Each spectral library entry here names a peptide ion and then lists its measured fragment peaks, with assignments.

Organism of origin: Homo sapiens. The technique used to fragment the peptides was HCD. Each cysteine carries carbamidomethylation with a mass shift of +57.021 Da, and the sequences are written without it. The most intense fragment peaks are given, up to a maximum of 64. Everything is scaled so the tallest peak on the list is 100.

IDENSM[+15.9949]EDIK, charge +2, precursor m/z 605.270
129.103 11 y(1)-H2O
130.086 13 y(1)-NH3
147.113 26 y(1)
183.113 25
201.123 37 a(2)
217.082 10 internal DE-CO
226.082 4
229.118 72 b(2)
245.077 15 internal DE
260.198 34 y(2)
284.009 9
313.026 5
341.218 6
358.161 14 b(3)
359.121 3 internal DEN
375.224 6 y(3)
392.115 4 internal M[+15.9949]ED
459.270 3
472.206 4 b(4)
479.144 5 internal SM[+15.9949]ED
504.272 18 y(4)
507.263 4
576.489 4
580.089 11
587.304 5 y(5)-CH4SO
593.192 4
596.696 4
596.897 14
602.106 12
602.306 11
651.302 16 y(5)
674.334 14 y(6)-CH4SO
702.099 11
702.345 10
706.367 4
708.852 4
709.100 15
709.344 9
709.591 4
713.605 6
723.865 4
734.357 4
738.337 40 y(6)
741.617 5
745.364 9
745.617 13
745.870 12
788.369 18
835.347 12 y(7)-NH3
837.248 4
852.378 48 y(7)
900.395 4
917.422 26 y(8)-CH4SO
950.339 5 b(8)
963.413 16 y(8)-H2O
964.404 18
981.419 67 y(8)
1015.426 4
1032.451 41 y(9)-CH4SO
1061.411 5
1078.442 4 y(9)-H2O
1079.423 14 y(9)-NH3
1096.448 100 y(9)
1107.417 5
Confidence: secure

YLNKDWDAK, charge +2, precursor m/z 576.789
102.056 9
110.072 19
119.049 4
120.081 8
129.102 81 y(1)-H2O
130.086 24 y(1)-NH3
133.043 4
136.076 100 immonium Y
147.113 38 y(1)
157.097 6
175.119 16
185.092 4
193.097 5
200.140 10 y(2)-H2O
201.123 4 y(2)-NH3
204.134 5
215.138 5
218.150 81 y(2)
226.118 10
228.134 4 internal LN
243.146 12 internal NK
249.160 80 a(2)
277.155 18 b(2)
279.655 6
289.161 5
333.176 6 y(3)
340.161 9
358.173 6 internal NKD
367.198 8
391.199 5 b(3)
438.714 15 y(7)++
478.264 36
487.230 5
495.257 12 y(8)++
519.253 16 y(4)
521.780 15
530.307 8
533.268 12
542.764 4
551.274 23
559.288 5
568.280 6 precursor-NH3++
569.294 6
586.296 5
586.792 26
616.294 4
634.286 18 y(5)
644.304 6
645.317 5
652.352 5
658.346 4
659.275 10
701.325 10
730.305 5
762.379 13 y(6)
765.847 5
771.443 5
820.396 5 b(6)
858.468 10
859.402 7 y(7)-NH3
876.421 47 y(7)
935.422 21 b(7)
955.523 10
989.501 10 y(8)
Confidence: secure

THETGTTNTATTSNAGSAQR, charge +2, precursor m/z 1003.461
110.072 10 immonium H
122.071 3
138.055 9
166.061 6
167.092 10
168.066 4
175.119 11 y(1)
186.076 4
195.088 22
204.089 5
211.119 8 a(2)
221.103 5 b(2)-H2O
222.087 12
239.114 100 b(2)
267.110 5 internal HE
303.178 3 y(2)
350.146 8 b(3)-H2O
368.156 56 b(3)
374.213 4 y(3)
396.151 5
451.193 4 b(4)-H2O
461.246 3 y(4)
469.204 13 b(4)
508.216 4 b(5)-H2O
518.268 12 y(5)
526.227 6 b(5)
534.232 4
589.308 7 y(6)
609.265 6 b(6)-H2O
627.273 9 b(6)
692.303 3
703.351 7 y(7)
710.311 4 b(7)-H2O
728.322 4 b(7)
790.382 13 y(8)
842.361 6 b(8)
891.426 14 y(9)
906.431 17
925.408 3 b(9)-H2O
943.407 3 b(9)
944.419 5 y(19)-NH3++
952.934 8 y(19)++
972.944 4
977.443 6
981.447 4
985.451 7
986.449 11 a(10)
992.474 18 y(10)
994.458 18 precursor-H2O++
994.958 27 precursor-NH3++
1014.451 4 b(10)
1063.511 19 y(11)
1164.557 17 y(12)
1261.576 4 y(13)-NH3
1278.601 15 y(13)
1379.651 17 y(14)
1480.703 6 y(15)
1537.725 17 y(16)
1552.712 3
1621.767 5
1638.769 24 y(17)
1749.794 4 y(18)-H2O
1750.788 4 y(18)-NH3
1767.813 17 y(18)
Confidence: secure

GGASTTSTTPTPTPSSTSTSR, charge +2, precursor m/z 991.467
141.065 3
171.076 3
175.119 9 y(1)
185.092 3 internal PS
186.087 5 b(3)
204.086 4
254.113 3 internal PSS-H2O
272.123 4 internal PSS
273.121 3 b(4)
287.135 4
311.134 5
317.147 3 internal GAST
337.147 3
338.144 4
353.140 3
356.158 4 b(5)-H2O
357.171 3
373.171 3 internal TPSS
435.271 9
439.190 10
457.202 11 b(6)-H2O
469.201 3
475.210 3 b(6)
526.224 4
540.245 4
544.231 3 b(7)-H2O
581.327 12
609.798 4 y(12)++
610.774 3
627.275 9
692.298 5
710.311 9
728.315 14
746.331 10 b(9)-H2O
764.337 2 b(9)
789.414 9
822.392 30 y(8)
825.386 4
902.494 3
903.327 4
926.418 3
939.974 3
973.449 9
989.455 20
1003.461 3 y(10)-NH3
1020.493 42 y(10)
1105.533 4
1121.558 7 y(11)
1126.566 3
1138.575 3
1174.569 3
1200.589 4 y(12)-H2O
1201.569 4 y(12)-NH3
1218.591 100 y(12)
1219.357 4
1220.583 29
1221.560 3
1275.611 4
1319.631 16 y(13)
1420.676 12 y(14)
1507.695 12 y(15)
1608.741 5 y(16)
1709.820 3 y(17)
1945.377 4
Confidence: secure

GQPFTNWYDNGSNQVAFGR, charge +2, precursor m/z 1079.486
101.205 3
120.080 11 immonium F
127.918 4
129.065 5
138.002 3
142.588 3
158.093 3 a(2)
159.091 8 immonium W
169.061 10 b(2)-NH3
175.119 8 y(1)
186.087 20 b(2)
216.098 4 internal TN
217.134 37 internal PF-CO
232.140 19 y(2)
245.128 30 internal PF
249.121 4 internal FT
273.136 4 internal NW-CO
301.127 3 internal NW
302.152 4
328.166 16 internal PFT-H2O
346.175 22 internal PFT
379.208 19 y(3)
402.187 4
415.195 4
420.226 3
442.208 10
450.245 35 y(4)
460.220 19 internal PFTN
525.725 3
549.315 14 y(5)
618.298 11
619.586 3
629.273 4
646.301 7 internal PFTNW
677.367 8 y(6)
691.929 3
769.317 4
784.635 3
791.415 9 y(7)
878.457 7
918.941 3
929.604 3
935.469 35 y(9)
977.953 7
978.423 8
1023.336 3
1032.486 6 y(10)-NH3
1034.774 3
1049.509 68 y(10)
1146.489 4
1147.497 6
1164.535 63 y(11)
1309.627 4
1310.586 10
1327.600 100 y(12)
1337.525 4
1496.649 5 y(13)-NH3
1513.677 42 y(13)
1610.698 8 y(14)-NH3
1627.718 36 y(14)
1711.769 4
1728.771 33 y(15)
1875.801 6
1972.882 13 y(17)
Confidence: secure